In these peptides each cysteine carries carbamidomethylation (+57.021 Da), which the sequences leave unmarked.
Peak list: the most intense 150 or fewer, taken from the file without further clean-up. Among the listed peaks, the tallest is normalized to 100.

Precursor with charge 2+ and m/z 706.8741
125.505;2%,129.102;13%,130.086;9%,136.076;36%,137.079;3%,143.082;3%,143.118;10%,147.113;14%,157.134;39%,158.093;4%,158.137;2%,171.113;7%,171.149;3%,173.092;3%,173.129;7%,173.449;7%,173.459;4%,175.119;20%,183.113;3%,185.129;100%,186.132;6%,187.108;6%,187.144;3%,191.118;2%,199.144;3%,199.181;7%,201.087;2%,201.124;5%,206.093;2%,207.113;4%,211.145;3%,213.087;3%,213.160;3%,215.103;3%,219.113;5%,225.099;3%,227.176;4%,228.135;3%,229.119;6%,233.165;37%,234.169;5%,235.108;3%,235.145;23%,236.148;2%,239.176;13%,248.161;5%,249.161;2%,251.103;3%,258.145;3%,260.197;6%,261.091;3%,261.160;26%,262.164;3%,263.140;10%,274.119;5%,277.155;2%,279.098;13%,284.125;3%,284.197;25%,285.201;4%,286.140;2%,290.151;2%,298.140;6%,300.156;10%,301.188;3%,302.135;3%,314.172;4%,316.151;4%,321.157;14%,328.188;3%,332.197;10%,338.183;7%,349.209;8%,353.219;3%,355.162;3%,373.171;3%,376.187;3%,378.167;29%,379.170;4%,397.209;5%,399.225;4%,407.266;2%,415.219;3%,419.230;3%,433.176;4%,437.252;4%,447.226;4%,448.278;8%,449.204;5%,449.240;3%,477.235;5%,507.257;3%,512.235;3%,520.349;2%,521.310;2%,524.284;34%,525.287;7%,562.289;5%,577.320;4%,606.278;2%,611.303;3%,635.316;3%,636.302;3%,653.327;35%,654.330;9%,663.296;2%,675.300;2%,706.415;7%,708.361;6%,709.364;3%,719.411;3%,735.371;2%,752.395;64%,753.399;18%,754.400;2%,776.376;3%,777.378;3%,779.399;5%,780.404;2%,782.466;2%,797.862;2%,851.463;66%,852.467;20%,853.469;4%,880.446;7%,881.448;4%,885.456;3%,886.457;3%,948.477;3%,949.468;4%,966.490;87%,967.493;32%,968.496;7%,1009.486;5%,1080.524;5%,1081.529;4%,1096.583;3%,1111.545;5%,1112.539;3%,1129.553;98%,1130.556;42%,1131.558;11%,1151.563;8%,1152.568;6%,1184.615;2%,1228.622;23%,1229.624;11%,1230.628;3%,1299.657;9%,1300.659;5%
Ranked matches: {"LAVYDVVESVYR": 0.99}
Calculated mass: 1411.7347 Da | Mass error: -0.8 ppm | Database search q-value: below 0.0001 | Protein: Aminotransferase (HMPREF0397_0747, D5RC12) | Organism: Fusobacterium nucleatum
Peak annotations: 136.076 -> imm. Y, 137.079 -> imm. Y iso1, 143.118 -> int(AV-28), 157.134 -> a2, 158.093 -> y1-17, 158.137 -> a2 iso1, 171.113 -> int(AV), 171.149 -> int(VV-28), 175.119 -> y1, 185.129 -> b2, 186.132 -> b2 iso1, 187.108 -> int(SV), 199.144 -> int(VV), 201.124 -> int(VE-28), 215.103 -> int(DV), 229.119 -> int(VE), 235.145 -> int(VY-28), 236.148 -> int(VY-28) iso1, 251.103 -> int(YD-28), 263.140 -> int(VY), 279.098 -> int(YD), 284.197 -> b3, 285.201 -> b3 iso1, 298.140 -> int(VES-18), 314.172 -> int(DVV), 316.151 -> int(VES), 321.157 -> y2-17, 328.188 -> int(VVE), 338.183 -> y2, 378.167 -> int(VYD), 379.170 -> int(VYD) iso1, 415.219 -> int(VVES), 437.252 -> y3, 449.204 -> int(AVYD), 477.235 -> int(VYDV), 507.257 -> y4-17, 524.284 -> y4, 525.287 -> y4 iso1, 562.289 -> b5, 635.316 -> y5-18, 636.302 -> y5-17, 653.327 -> y5, 654.330 -> y5 iso1, 735.371 -> y6-17, 752.395 -> y6, 753.399 -> y6 iso1, 754.400 -> y6 iso2, 851.463 -> y7, 852.467 -> y7 iso1, 853.469 -> y7 iso2, 948.477 -> y8-18, 949.468 -> y8-17, 966.490 -> y8, 967.493 -> y8 iso1, 968.496 -> y8 iso2, 1111.545 -> y9-18, 1112.539 -> y9-18 iso1, 1129.553 -> y9, 1130.556 -> y9 iso1, 1131.558 -> y9 iso2, 1228.622 -> y10, 1229.624 -> y10 iso1, 1230.628 -> y10 iso2, 1299.657 -> y11, 1300.659 -> y11 iso1

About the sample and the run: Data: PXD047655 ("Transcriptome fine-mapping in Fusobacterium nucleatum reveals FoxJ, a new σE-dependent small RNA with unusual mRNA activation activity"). The analysed material came from Fusobacterium nucleatum subsp. nucleatum ATCC 23726. The sample: strain: ATCC 23726; material: cells; genome: NZ_CP028109.1. The protein sample was treated with trypsin for digestion. Instrument: Orbitrap Fusion (fragmentation by HCD).